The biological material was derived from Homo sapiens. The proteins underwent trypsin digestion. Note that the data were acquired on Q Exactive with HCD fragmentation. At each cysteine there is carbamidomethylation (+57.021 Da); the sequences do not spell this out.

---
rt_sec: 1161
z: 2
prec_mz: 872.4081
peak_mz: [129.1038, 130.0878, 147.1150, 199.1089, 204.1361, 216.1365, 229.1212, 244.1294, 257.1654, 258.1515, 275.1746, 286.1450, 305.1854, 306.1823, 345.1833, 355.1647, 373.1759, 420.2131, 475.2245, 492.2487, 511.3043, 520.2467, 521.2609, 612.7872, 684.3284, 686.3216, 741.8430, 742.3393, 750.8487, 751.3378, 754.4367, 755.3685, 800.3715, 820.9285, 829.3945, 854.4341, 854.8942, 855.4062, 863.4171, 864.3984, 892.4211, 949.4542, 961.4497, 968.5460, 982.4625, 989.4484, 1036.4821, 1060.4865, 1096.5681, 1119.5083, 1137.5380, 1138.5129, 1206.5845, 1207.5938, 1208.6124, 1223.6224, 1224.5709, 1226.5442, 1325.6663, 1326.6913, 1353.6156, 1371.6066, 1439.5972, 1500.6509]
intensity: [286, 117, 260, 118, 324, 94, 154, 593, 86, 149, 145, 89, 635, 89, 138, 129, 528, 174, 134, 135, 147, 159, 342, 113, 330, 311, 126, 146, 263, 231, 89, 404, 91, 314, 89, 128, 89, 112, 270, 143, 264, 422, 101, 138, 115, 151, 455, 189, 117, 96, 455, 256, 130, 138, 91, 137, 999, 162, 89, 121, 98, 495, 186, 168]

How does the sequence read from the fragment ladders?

A neutral mass of 1742.802 Da follows from the precursor at m/z 872.4081 with charge 2+.

y ions in order from the C-terminus, measured from water plus a proton (19.018):
y1 147.1150: +128.0972 = K
y2 204.1361: +57.0211 = G
y3 305.1854: +101.0493 = T
y4 420.2131: +115.0277 = D
y5 521.2609: +101.0478 = T
y6 684.3284: +163.0675 = Y
y7 755.3685: +71.0401 = A
y8 892.4211: +137.0526 = H
y9 949.4542: +57.0331 = G
y10 1036.4821: +87.0279 = S
y11 1137.5380: +101.0559 = T
y12 1224.5709: +87.0329 = S
Whole peptide (MH+) minus the last y ion: 519.24 = a gap, left open

Stepping through the b ions from the N-terminus, beginning from a proton (1.007):
b 244.1294: +243.1221 = a gap (could be D + K, or R + S, in either order)
b 373.1759: +129.0465 = E
b 520.2467: +147.0708 = F
b 989.4484: +469.2017 = a gap, left open
b 1060.4865: +71.0381 = A

Together the steps give [243.1221]EFSTSGHAYTDTGK, with each open stretch written as its mass.

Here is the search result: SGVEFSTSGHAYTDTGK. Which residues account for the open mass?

Gap 243.1221 -> SGV (243.122)
Calculated mass 1742.775 Da; observed 1742.802 Da.

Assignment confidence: 99%
Fragment annotation: 129.1038 [y1-H2O] | 130.0878 [y1-NH3] | 147.1150 [y1] | 204.1361 [y2] | 216.1365 [a3] | 229.1212 [internal VE] | 244.1294 [b3] | 286.1450 [internal GVE] | 305.1854 [y3] | 345.1833 [a4] | 355.1647 [b4-H2O] | 373.1759 [b4] | 420.2131 [y4] | 475.2245 [y9^2+] | 492.2487 [a5] | 520.2467 [b5] | 521.2609 [y5] | 612.7872 [y12^2+] | 684.3284 [y6] | 686.3216 [y13^2+] | 741.8430 [y14-H2O^2+] | 742.3393 [y14-NH3^2+] | 750.8487 [y14^2+] | 755.3685 [y7] | 800.3715 [y15^2+] | 863.4171 [p-H2O^2+] | 892.4211 [y8] | 949.4542 [y9] | 961.4497 [a10] | 989.4484 [b10] | 1036.4821 [y10] | 1060.4865 [b11] | 1119.5083 [y11-H2O] | 1137.5380 [y11] | 1224.5709 [y12] | 1353.6156 [y13-H2O] | 1371.6066 [y13] | 1439.5972 [b14] | 1500.6509 [y14]